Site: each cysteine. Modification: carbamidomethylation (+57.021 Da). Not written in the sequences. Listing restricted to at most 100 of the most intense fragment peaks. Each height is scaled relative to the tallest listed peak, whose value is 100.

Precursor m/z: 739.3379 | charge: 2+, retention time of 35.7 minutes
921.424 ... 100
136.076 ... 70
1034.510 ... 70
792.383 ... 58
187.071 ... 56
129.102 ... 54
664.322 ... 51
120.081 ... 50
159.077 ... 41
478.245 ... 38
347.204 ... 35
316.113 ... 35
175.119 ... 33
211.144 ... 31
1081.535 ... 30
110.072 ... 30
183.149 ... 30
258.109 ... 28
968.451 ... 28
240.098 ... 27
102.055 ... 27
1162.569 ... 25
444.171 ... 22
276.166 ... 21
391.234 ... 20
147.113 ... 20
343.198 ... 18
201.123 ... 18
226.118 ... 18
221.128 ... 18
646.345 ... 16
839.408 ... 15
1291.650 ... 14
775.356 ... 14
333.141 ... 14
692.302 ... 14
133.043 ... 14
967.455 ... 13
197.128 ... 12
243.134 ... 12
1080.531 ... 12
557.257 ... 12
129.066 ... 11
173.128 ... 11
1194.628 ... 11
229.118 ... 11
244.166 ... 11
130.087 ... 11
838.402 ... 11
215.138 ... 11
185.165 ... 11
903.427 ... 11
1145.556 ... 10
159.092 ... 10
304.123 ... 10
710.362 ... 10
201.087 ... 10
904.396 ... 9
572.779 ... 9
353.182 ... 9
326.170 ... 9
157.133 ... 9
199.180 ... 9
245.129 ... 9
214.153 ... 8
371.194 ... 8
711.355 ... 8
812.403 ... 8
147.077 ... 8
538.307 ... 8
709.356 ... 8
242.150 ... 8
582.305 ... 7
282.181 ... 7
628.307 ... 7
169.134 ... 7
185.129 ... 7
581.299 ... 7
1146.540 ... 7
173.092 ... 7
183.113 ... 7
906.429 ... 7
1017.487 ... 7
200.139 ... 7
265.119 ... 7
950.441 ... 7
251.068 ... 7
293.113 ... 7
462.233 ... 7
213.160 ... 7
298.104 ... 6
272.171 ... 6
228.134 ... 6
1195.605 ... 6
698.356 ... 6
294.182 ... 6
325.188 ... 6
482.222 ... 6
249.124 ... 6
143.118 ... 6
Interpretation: DAEQLEQWMATR
Confidence in the match: almost certain
Not ruled out: none found
Mods: none | Molecular formula: C62H96N18O22S | Calculated mass: 1476.6667 Da | Mass error: -3.7 ppm | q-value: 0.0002
Labelled peaks:
175.119 → y1+
276.166 → y2+
347.204 → y3+
478.245 → y4+
664.322 → y5+
792.383 → y6+
921.424 → y7+
1034.510 → y8+
1162.569 → y9+
187.071 → b2+
316.113 → b3+
444.171 → b4+
557.257 → b5+
775.356 → y6-NH3+
904.396 → y7-NH3+
1017.487 → y8-NH3+
572.779 → y9-H2O++
298.104 → b3-H2O+
159.077 → a2+
353.182 → int. EQL-H2O
371.194 → int. EQL
102.055 → immonium E
159.092 → immonium W

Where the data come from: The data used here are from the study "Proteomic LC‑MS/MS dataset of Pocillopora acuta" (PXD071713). Origin (species): Pocillopora acuta. The sample: material: whole larvae (pool of 10); time: stage 4 settler. The enzyme used for digestion was trypsin. Fragmentation was carried out by HCD, with Q Exactive HF as the instrument.